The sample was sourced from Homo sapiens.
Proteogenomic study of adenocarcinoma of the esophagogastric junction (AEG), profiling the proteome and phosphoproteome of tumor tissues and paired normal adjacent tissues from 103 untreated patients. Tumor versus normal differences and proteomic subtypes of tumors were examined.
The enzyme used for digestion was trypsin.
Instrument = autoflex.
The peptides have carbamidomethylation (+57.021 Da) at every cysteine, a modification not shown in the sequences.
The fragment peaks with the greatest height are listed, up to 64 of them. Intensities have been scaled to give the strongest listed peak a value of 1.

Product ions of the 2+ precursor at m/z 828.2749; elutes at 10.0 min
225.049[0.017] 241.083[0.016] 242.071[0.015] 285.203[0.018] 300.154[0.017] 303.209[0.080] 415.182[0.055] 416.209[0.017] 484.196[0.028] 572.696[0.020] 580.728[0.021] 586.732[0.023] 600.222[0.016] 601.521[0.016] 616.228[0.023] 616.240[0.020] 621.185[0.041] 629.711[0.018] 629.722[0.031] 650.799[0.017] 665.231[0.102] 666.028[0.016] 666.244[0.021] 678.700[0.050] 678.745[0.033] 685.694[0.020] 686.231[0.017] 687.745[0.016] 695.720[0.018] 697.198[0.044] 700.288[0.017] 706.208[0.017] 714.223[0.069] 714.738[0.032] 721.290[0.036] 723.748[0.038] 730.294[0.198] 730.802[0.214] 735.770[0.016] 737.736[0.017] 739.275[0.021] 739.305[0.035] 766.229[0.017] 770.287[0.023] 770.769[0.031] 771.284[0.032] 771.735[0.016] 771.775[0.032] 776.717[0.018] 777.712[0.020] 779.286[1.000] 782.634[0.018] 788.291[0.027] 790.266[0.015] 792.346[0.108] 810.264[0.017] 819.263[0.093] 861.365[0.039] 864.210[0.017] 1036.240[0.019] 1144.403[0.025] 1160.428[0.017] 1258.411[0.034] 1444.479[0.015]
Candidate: LDADS[Phospho]DS[Phospho]GDDSDKR - near certain, 98%
Modifications: phosphorylation on S5 and phosphorylation on S7
Chemical formula: C56H92N18O36P2
Calculated monoisotopic mass: 1654.5397 Da
Precursor error: -2.7 ppm
Intensity explained: 59%
Bonds covered: 8 of 13
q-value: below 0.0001
Taxon: Homo sapiens
Measured neutral mass: 1654.535 Da
What each peak is:
- 285.203: y2-18
- 300.154: b3
- 303.209: y2
- 415.182: b4
- 484.196: b5-98
- 621.185: y10^2
- 629.711: y11-98^2
- 665.231: y12-98^2
- 678.700: y11^2
- 697.198: b6
- 714.223: y12^2
- 766.229: b7-98
- 771.735: y13^2
- 779.286: precursor-98^2
- 792.346: y7
- 819.263: precursor-18^2
- 861.365: y8-98
- 864.210: b7
- 1036.240: b9
- 1258.411: y11-98
- 1444.479: y13-98